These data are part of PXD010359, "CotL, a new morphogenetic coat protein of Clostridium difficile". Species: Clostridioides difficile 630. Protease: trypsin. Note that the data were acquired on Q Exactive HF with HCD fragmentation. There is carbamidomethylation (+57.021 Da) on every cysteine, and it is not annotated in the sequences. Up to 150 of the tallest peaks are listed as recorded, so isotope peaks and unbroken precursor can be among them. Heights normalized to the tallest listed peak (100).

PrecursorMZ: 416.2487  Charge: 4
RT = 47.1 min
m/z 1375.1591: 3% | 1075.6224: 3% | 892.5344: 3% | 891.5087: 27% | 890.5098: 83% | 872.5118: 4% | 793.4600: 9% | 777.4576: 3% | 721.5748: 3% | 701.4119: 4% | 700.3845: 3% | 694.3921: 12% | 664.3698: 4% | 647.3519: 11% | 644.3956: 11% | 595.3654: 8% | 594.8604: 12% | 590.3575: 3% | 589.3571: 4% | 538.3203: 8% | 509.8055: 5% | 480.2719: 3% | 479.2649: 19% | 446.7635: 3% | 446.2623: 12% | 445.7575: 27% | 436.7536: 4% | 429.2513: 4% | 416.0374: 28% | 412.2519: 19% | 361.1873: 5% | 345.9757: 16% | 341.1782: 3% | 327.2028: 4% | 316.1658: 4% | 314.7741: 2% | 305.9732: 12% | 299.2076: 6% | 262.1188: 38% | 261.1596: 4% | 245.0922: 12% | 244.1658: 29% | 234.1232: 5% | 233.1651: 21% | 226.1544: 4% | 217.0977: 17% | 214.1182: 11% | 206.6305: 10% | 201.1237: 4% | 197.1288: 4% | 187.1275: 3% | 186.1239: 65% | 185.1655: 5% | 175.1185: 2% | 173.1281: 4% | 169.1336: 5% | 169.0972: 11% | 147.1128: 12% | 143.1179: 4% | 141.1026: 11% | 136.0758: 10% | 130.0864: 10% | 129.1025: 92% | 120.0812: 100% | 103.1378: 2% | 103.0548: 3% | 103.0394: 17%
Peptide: IFNVLGKPVD(-18.01)GKPAPK
Confidence: very likely, 85%
Not ruled out: nothing close
PTMs: dehydration on D10
Chemical formula: C79H128N20O19
Mass error: -0.5 ppm
Matched intensity: 79%
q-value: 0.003
Source protein: ATP synthase subunit beta (atpD, Q180W5)
Location: 90-105
Organism: Clostridioides difficile
Stretches of unproven order: I1-F2, D10-K12, P13-A14
Fragment assignments:
120.0812  immonium F
129.1025  y1-H2O
130.0864  y1-NH3
141.1026  PA-CO internal
147.1128  y1
169.0972  PA internal
169.1336  PV-CO internal
186.1239  GK internal
187.1275  GK internal M+1
197.1288  PV internal
206.6305  y4++
214.1182  NV internal
226.1544  y2-H2O
233.1651  a2
234.1232  FN-CO internal
244.1658  y2
261.1596  b2
262.1188  FN internal
299.2076  LGK internal
327.2028  NVL internal
361.1873  FNV internal
412.2519  y4
436.7536  y9-H2O++
445.7575  y9++
446.2623  y9++ M+1
446.7635  y9++ M+2
479.2649  PVD(-18.01)GK internal
480.2719  PVD(-18.01)GK internal M+1
509.8055  y10++
538.3203  y11++
594.8604  y12++
595.3654  y12++ M+1
644.3956  y13++
694.3921  y7
701.4119  y14++
793.4600  y8
872.5118  y9-H2O
890.5098  y9
891.5087  y9 M+1
1075.6224  y11